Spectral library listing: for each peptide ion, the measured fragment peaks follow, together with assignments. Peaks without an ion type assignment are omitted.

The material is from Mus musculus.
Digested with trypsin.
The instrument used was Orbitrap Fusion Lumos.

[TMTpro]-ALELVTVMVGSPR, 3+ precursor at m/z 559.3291
173.128(93) (int. VT-CO)
175.119(53) (y1)
183.112(73) (int. VT-H2O)
201.123(71) (int. VT)
203.121(64) (int. VM-CO)
231.116(37) (int. VM)
255.145(199) (y2-NH3)
272.171(57) (y2)
305.214(57) (whole tag)
359.203(60) (y3)
376.251(130) (b1)
398.214(41) (y4-H2O)
416.224(350) (y4)
489.335(192) (b2)
515.292(358) (y5)
590.382(57) (a3)
618.377(999) (b3)
646.333(587) (y6)
703.466(59) (a4)
731.461(809) (b4)
745.401(206) (y7)
830.528(130) (b5)
846.448(380) (y8)
913.565(416) (b6-H2O)
931.576(149) (b6)
945.516(58) (y9)
1012.633(43) (b7-H2O)
Match probability: 0.99

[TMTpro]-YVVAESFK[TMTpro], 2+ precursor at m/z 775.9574
120.080(314) (Imm-F)
136.075(314) (Imm-Y)
305.213(726) (whole tag)
440.281(395) (a1)
451.319(690) (y1)
468.276(999) (b1)
539.350(132) (a2)
567.345(643) (b2)
666.412(373) (b3)
685.417(154) (y3)
737.450(262) (b4)
814.462(118) (y4)
866.489(157) (b5)
885.495(140) (y5)
953.524(82) (b6)
984.564(165) (y6)
Match probability: 0.99

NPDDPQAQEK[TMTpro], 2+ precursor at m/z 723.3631
184.107(135) (a2)
185.091(115) (int. PD-CO)
195.076(462) (b2-NH3)
198.123(168) (int. PQ-CO)
212.102(277) (b2)
213.086(180) (int. PD)
226.118(739) (int. PQ)
297.155(306) (int. PQA)
305.214(241) (whole tag)
309.119(110) (b3-H2O)
310.103(384) (b3-NH3)
327.129(91) (b3)
328.113(792) (int. PDD)
424.145(98) (b4-H2O)
425.129(336) (b4-NH3)
425.213(102) (int. PQAQ)
442.156(281) (b4)
451.319(999) (y1)
494.273(148) (y6-NH3 2+)
502.787(171) (y6 2+)
539.208(99) (b5)
562.351(167) (y2-H2O)
580.361(872) (y2)
690.408(143) (y3-H2O)
691.392(370) (y3-NH3)
708.419(627) (y3)
779.456(979) (y4)
890.487(219) (y5-NH3)
907.514(152) (y5)
1004.565(541) (y6)
Match probability: 0.99

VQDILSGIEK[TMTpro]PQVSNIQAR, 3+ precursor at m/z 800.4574
175.118(258) (y1)
211.107(145) (b2-NH3)
228.134(337) (b2)
246.155(105) (y2)
305.214(524) (whole tag)
326.134(99) (b3-NH3)
343.161(755) (b3)
357.176(121) (int. QDI)
688.372(80) (y6)
732.457(80) (int. GIEK[TMTpro])
1012.550(999) (y9)
1444.852(182) (y10)
1573.886(204) (y11)
1831.028(137) (y14)
Match probability: 0.99